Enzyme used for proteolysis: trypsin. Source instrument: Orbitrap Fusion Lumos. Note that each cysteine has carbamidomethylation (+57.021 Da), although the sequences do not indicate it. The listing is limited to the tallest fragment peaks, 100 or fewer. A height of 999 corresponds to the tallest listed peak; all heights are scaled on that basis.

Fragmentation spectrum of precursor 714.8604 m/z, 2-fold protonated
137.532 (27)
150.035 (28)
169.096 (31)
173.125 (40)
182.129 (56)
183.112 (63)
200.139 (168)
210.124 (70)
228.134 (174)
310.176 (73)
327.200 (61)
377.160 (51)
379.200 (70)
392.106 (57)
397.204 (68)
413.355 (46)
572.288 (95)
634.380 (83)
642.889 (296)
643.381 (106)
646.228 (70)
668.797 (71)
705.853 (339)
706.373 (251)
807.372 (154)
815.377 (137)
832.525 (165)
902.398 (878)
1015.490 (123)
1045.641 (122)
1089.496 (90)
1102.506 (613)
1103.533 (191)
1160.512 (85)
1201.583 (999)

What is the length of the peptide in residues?
Peptide length = 12 residues.

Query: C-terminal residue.
R, arginine.

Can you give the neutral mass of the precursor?
1427.706 Da = 2 × (m/z − 1.00728).

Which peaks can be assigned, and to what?
* 572.288 = y4
* 815.377 = y6 +QD
* 902.398 = y7 +S
* 1015.490 = y8 +I
* 1102.506 = y9 +S
* 1201.583 = y10 +V
* 228.134 = b2 +QV
* 327.200 = b3 +V
* 210.124 = b2-18
* 310.176 = b3-17
* 397.204 = b4-17
* 200.139 = a2
* 705.853 = p-18^2+

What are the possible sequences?
QVVSISQDSFYR [0.99]

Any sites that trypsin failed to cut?
There are none.